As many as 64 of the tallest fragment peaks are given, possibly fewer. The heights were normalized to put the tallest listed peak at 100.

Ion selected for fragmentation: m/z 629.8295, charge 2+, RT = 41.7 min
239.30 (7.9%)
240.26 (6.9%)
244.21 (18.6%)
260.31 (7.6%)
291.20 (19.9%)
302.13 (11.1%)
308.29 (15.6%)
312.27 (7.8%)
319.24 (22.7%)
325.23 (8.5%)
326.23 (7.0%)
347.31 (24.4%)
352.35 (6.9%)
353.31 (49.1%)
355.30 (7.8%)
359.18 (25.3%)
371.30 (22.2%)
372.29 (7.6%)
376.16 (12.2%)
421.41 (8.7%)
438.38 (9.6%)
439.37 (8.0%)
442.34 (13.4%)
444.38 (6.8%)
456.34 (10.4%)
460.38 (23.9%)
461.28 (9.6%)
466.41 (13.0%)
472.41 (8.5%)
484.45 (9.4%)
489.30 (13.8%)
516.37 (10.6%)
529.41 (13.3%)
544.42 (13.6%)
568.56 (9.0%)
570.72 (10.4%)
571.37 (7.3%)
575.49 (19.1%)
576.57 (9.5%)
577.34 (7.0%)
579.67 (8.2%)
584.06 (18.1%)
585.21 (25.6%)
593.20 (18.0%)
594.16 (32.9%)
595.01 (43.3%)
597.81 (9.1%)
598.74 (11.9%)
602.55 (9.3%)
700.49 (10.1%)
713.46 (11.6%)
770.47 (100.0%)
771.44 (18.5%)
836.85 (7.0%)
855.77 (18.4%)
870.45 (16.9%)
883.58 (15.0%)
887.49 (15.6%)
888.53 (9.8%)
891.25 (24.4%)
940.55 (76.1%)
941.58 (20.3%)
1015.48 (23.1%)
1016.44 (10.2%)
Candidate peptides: {"(+57.02)-NFGIGQNVQPK": "60%"}
Labelled peaks: 244.21 y2 +PK; 372.29 y3 +Q; 713.46 y6 +QNV; 770.47 y7 +G; 883.58 y8 +I; 442.34 y8²⁺; 940.55 y9 +G; 544.42 y10²⁺ +F; 319.24 b2 +(+57.02)-NF; 376.16 b3 +G; 489.30 b4 +I; 887.49 b8; 1015.48 b9 +Q; 355.30 y3-NH3; 302.13 b2-NH3; 359.18 b3-NH3; 870.45 b8-NH3; 291.20 a2; 771.44 y7 M+1; 888.53 b8 M+1; 941.58 y9 M+1; 1016.44 b9 M+1

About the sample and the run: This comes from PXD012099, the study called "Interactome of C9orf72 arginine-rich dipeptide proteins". The biological source of the sample is Drosophila melanogaster. Sample conditions: material: brain (adult neurons); genotype: elavGS-driven polyPR (90-100 repeats) with GSTAP tag; treatment: bait: polyPR; extract: tandem affinity purification (GSTAP). Peptides were produced with trypsin as the protease. The mass spectrometer used was LTQ Orbitrap Velos, with CID as the fragmentation method. Fragment m/z values are accurate only to about 0.5.